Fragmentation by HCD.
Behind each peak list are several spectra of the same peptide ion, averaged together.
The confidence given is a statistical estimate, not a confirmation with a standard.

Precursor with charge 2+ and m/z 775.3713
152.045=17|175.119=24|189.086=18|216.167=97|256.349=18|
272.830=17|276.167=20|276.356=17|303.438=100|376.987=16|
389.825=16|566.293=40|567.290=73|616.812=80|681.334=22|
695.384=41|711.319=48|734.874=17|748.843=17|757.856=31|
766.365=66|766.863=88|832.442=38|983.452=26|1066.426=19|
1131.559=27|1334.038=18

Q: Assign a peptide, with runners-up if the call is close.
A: STETGNQHKYQTR
ID confidence: 99%
Competing matches: n/a

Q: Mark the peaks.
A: 175.119 is y1, 276.167 is y2, 567.290 is y4, 695.384 is y5, 832.442 is y6, 1131.559 is y9, 566.293 is y9++, 616.812 is y10++, 681.334 is y11++, 189.086 is b2, 983.452 is b9, 766.365 is p-H2O++, 766.863 is p-NH3++

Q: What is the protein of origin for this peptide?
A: TraT complement resistance protein (traT, P13979), residues 201 to 213.